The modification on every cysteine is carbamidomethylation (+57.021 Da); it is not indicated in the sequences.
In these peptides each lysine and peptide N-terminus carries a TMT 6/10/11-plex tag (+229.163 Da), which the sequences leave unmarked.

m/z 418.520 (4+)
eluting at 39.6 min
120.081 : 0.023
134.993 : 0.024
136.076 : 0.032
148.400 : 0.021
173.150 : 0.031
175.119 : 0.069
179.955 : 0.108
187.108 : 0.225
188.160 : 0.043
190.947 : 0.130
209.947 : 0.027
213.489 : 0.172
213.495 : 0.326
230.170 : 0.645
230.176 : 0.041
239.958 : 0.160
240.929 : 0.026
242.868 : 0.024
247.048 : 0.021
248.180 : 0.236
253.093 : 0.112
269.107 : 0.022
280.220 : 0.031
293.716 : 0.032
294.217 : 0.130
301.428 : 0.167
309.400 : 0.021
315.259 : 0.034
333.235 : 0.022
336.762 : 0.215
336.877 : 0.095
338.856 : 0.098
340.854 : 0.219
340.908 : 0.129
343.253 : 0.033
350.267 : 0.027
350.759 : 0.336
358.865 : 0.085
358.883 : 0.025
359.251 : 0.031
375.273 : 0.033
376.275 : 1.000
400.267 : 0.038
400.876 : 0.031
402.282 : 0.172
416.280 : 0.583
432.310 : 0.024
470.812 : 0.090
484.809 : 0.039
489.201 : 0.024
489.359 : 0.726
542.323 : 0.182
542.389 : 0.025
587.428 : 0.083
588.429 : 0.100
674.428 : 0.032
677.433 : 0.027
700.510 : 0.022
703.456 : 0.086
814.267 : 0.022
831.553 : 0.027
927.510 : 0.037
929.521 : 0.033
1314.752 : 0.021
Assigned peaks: y1 = 376.275 | y2 = 489.359 | y3 = 588.429 | y4 = 703.456 | b1 = 587.428 | b1^2 = 294.217 | b2 = 700.510 | b2^2 = 350.759 | b3 = 831.553 | b3^2 = 416.280 | b4^2 = 484.809 | b5^2 = 542.323 | y1-17 = 359.251 | HD internal = 253.093 | MH internal = 269.107 | whole tag = 230.170
Rank 1: KIMHDVIK - confident, 99%
Modified residues: only the fixed ones; Formula: C68[13C]12H138N15[15N]3O17S; Theoretical neutral mass: 1670.0522 Da; Share of listed intensity explained: 54%; Backbone bonds with an ion: 7 of 7; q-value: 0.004; Organism: Mus musculus

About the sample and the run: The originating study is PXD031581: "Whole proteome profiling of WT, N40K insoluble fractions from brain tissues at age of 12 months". Sample source (organism): Mus musculus. Conditions of this sample: run type: fraction series; material: hippocampus; time: 12 months of age; extract: RIPA-insoluble fraction (8 M urea, 2% SDS); tmt mix: wild type and N40K transgenic; fraction: 29. The protein sample was treated with trypsin for digestion. MS2 spectra: HCD, acquired on Q Exactive HF.